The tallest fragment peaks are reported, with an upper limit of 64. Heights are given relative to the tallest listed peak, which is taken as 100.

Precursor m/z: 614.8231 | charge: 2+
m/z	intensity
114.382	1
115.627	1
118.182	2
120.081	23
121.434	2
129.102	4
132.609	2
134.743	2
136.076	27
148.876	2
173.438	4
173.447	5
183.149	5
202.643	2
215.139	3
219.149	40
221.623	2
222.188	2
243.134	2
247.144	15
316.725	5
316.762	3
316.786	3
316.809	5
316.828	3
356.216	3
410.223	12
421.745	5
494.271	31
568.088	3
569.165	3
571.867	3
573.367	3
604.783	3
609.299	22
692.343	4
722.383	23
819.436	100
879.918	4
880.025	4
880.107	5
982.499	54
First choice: FVYPLDFART, 0.99
Molecular formula: C60H85N13O15
Theoretical neutral mass: 1227.6288 Da
Precursor mass error: +2.3 ppm
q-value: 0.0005
Observed mass: 1227.632 Da
Residues whose order the peaks leave open: F1-V2, F7-T10
Assignments: 494.271 y4, 609.299 y5, 722.383 y6, 819.436 y7, 410.223 y7++, 982.499 y8, 247.144 b2, 219.149 a2, 120.081 immonium F, 136.076 immonium Y

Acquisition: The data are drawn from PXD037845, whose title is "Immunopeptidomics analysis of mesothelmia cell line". The sample was obtained from Homo sapiens. Digestion enzyme: none used. Acquired on Orbitrap Fusion.